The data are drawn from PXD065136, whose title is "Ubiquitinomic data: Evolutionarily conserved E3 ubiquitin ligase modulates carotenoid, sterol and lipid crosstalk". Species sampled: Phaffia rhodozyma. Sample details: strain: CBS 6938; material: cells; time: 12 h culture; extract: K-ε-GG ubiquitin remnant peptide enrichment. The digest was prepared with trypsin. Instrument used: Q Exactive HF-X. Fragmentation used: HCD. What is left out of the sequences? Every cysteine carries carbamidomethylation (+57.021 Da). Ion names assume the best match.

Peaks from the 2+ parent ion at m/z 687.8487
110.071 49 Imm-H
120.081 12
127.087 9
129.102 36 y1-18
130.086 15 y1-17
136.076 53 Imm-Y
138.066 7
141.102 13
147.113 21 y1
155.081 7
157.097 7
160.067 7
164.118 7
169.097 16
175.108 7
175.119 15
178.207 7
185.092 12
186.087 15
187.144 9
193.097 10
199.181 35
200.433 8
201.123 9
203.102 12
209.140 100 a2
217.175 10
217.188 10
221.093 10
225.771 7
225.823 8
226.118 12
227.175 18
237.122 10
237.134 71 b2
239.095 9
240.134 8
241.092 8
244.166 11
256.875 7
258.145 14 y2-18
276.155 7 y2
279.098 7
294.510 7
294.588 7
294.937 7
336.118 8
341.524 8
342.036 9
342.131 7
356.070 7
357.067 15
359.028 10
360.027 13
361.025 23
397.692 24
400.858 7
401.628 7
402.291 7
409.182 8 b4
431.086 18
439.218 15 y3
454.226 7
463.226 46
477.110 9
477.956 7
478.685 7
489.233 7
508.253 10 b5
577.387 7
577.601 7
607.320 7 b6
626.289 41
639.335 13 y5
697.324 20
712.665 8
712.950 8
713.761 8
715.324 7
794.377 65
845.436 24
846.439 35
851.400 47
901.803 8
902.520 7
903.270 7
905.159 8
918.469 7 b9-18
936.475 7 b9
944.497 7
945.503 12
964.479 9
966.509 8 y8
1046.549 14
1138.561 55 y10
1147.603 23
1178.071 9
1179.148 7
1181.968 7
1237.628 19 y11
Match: HVGDVVESLYEK (very strong, 99%)
Formula: C61H95N15O21; Mass error: +0.1 ppm; Matched intensity: 34%; Backbone bonds with an ion: 9 of 11; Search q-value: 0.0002; Protein match: Pci-domain-containing protein (A0A0F7SJ30); Residues: 399-410; Species: Phaffia rhodozyma; Precursor neutral mass: 1373.683 Da; Residues the ladder does not order: G3-D4, S8-L9